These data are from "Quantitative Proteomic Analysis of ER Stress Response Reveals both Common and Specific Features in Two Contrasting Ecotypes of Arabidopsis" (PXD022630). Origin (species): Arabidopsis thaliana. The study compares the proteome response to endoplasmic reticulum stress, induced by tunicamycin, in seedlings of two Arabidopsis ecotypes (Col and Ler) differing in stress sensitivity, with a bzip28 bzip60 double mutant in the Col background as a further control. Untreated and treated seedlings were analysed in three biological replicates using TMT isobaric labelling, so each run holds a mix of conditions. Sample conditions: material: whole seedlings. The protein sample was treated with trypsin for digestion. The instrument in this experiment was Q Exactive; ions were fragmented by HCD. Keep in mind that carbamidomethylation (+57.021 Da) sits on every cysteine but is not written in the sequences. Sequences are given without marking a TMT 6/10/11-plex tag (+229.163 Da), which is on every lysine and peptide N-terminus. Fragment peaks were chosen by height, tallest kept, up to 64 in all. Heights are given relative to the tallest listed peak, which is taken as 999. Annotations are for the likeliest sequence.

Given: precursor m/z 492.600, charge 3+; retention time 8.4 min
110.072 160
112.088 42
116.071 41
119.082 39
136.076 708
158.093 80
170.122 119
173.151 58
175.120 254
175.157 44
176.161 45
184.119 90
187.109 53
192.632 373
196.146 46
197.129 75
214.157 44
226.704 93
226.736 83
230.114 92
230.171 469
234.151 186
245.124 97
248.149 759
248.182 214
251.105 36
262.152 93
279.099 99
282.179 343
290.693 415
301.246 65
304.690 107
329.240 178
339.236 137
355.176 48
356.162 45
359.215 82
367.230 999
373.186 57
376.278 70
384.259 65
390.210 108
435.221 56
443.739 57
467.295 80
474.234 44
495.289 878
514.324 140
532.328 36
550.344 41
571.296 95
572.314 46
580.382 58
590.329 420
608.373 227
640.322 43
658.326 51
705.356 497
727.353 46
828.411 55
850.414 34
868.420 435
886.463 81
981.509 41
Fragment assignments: imm H 110.072 | imm R-NH3 112.088 | imm Y 136.076 | y1-NH3 158.093 | y1 175.120 | b1(2+) 184.119 | internal-TQ 230.114 | cleaved tag 230.171 | y2-NH3 245.124 | b2(2+) 248.149 | internal-YD-CO 251.105 | y2 262.152 | internal-YD 279.099 | b3(2+) 304.690 | a1 339.236 | b1 367.230 | y3-NH3 373.186 | y3 390.210 | b5-NH3(2+) 435.221 | b5(2+) 443.739 | a2 467.295 | y4-NH3 474.234 | b2 495.289 | y5-H2O 572.314 | a3 580.382 | y5 590.329 | b3 608.373 | y6 705.356 | y7-H2O 850.414 | y7 868.420 | b5 886.463 | y8 981.509
Candidate sequences:
- HQIYDVTQSR - strong
Mods: only the fixed ones; Formula: C61[13C]4H103N18[15N]O20; Theoretical neutral mass: 1474.7731 Da; Share of listed intensity explained: 69%; Measured neutral mass: 1474.778 Da; Order not shown by the fragments: V6-T7